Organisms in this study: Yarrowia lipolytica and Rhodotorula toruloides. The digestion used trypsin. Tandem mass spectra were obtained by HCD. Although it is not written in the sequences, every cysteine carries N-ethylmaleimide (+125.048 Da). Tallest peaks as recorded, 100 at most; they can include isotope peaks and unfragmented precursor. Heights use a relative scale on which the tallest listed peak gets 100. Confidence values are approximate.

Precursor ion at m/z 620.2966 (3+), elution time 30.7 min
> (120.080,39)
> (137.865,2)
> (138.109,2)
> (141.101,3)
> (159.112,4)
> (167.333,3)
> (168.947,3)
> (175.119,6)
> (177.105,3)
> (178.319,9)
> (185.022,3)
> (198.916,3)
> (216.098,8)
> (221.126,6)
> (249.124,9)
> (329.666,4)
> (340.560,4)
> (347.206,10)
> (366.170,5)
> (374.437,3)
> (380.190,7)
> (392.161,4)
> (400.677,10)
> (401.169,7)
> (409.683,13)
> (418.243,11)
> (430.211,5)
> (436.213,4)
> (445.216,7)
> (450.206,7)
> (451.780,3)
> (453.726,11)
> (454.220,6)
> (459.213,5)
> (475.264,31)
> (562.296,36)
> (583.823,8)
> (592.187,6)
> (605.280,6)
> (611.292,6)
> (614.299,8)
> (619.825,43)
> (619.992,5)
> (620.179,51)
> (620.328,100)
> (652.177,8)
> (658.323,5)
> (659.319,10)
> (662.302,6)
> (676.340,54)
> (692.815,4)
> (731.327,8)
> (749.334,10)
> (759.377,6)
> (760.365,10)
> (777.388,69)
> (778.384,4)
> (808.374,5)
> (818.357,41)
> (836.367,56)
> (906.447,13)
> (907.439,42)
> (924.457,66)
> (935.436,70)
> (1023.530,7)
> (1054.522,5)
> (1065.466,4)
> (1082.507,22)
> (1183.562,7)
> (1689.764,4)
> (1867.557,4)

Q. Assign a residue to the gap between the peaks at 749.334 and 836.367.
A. A difference of 87.033 is observed; it matches serine (S), residue mass 87.032.

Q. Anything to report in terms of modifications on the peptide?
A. No, none.

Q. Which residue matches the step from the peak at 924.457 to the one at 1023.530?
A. The difference is 99.073, which corresponds to valine (V), residue mass 99.068.

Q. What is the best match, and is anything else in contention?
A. NRYGNGSSVFTNSGATAR
Match confidence: 99%

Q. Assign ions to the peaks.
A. 120.080 -> imm(F); 175.119 -> y1; 216.098 -> int. TN; 249.124 -> int. FT; 329.666 -> y7-H2O^2+; 347.206 -> y3; 366.170 -> b7-H2O^2+; 380.190 -> y8-H2O^2+; 392.161 -> int. YGNG; 409.683 -> b8-H2O^2+; 418.243 -> y4; 453.726 -> y9-H2O^2+; 454.220 -> y9-NH3^2+; 459.213 -> b9-H2O^2+; 475.264 -> y5; 562.296 -> y6; 605.280 -> b5; 614.299 -> prec-H2O^3+; 658.323 -> y7-H2O; 659.319 -> y7-NH3; 662.302 -> b6; 676.340 -> y7; 692.815 -> b13^2+; 731.327 -> b7-H2O; 749.334 -> b7; 759.377 -> y8-H2O; 760.365 -> y8-NH3; 777.388 -> y8; 778.384 -> y8 M+1; 808.374 -> a8; 818.357 -> b8-H2O; 836.367 -> b8; 906.447 -> y9-H2O; 907.439 -> y9-NH3; 924.457 -> y9; 935.436 -> b9; 1023.530 -> y10; 1082.507 -> b10; 1183.562 -> b11

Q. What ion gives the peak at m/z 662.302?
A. The m/z 662.302 peak is b6, meaning the first 6 residues (NRYGNG), charge 1+.

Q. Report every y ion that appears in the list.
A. y1, y3, y4, y5, y6, y7, y8, y9 and y10.

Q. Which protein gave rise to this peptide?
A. methylmalonate-semialdehyde dehydrogenase (CoA acylating) (Rt10032_c02g0941, A0A511KBZ8, Rhodotorula toruloides), residues 456 to 473 (shared; other genes: 3).

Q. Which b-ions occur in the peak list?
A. b5, b6, b7, b8, b9, b10, b11 and b13.